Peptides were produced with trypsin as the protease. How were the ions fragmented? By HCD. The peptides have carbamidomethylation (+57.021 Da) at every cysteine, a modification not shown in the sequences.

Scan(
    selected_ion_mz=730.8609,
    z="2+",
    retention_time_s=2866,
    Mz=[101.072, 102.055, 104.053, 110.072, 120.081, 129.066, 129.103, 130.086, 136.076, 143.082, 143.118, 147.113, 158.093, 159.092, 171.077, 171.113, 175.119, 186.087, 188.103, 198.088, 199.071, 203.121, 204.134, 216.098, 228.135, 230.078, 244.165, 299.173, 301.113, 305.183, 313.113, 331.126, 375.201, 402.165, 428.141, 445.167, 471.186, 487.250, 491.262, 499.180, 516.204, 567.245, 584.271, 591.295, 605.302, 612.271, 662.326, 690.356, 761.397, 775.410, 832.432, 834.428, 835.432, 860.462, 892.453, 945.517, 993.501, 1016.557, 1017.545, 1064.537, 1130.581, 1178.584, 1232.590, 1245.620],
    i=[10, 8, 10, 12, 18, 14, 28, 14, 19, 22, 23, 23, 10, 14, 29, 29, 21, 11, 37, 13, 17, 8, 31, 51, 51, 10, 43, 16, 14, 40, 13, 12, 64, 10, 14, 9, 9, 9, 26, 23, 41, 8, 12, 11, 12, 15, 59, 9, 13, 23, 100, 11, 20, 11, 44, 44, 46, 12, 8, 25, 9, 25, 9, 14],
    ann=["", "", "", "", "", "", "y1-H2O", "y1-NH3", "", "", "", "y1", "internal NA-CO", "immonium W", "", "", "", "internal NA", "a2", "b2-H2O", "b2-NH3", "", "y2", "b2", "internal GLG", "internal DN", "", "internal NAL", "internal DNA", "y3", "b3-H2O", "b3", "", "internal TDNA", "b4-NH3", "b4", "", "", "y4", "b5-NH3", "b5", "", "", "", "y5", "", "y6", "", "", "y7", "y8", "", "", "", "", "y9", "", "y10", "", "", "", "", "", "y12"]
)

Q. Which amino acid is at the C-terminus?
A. Lysine (K)

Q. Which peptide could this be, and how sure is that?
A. NTDNALGLGNWTGK (prob. 0.99)
Probable second peptide in the scan: AVINATGPFTDSIR (2+, m/z 731.39): b2 171.113, y1 175.119, y7 835.432, y8 892.453, y9 993.501, y10 1064.537, y11 1178.584